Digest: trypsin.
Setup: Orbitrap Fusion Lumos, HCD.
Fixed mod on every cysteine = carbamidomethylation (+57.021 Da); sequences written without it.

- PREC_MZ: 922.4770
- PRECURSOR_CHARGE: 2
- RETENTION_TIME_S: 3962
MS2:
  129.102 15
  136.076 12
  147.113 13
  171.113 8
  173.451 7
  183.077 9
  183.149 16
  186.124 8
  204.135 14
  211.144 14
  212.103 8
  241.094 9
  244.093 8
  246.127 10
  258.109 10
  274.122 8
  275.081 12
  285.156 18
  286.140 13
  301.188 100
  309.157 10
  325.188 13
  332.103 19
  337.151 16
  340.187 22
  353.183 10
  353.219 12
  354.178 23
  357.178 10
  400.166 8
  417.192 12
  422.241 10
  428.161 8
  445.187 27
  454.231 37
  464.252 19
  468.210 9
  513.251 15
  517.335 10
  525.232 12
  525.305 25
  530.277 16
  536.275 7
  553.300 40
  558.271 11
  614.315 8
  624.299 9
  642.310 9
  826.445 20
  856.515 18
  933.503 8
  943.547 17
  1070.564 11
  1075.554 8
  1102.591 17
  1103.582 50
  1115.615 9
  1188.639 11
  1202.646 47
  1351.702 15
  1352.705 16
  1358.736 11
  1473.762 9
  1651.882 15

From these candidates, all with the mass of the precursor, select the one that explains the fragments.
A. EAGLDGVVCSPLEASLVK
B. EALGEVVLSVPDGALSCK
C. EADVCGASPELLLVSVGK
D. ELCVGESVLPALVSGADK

The answer is EAGLDGVVCSPLEASLVK, option A. Number of matched b and y ions: 10 for A, 2 for B, 2 for C and 1 for D.

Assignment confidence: 99%
Fragment annotation:
* 129.102 = y1-H2O
* 147.113 = y1
* 183.077 = b2-H2O
* 258.109 = b3
* 286.140 = int(GLD)
* 340.187 = int(PLE)
* 353.183 = b4-H2O
* 357.178 = int(AGLD)
* 468.210 = b5-H2O
* 517.335 = y5
* 525.232 = b6-H2O
* 614.315 = a7
* 624.299 = b7-H2O
* 642.310 = b7
* 856.515 = y8
* 943.547 = y9
* 1103.582 = y10
* 1202.646 = y11
* 1358.736 = y13
* 1473.762 = y14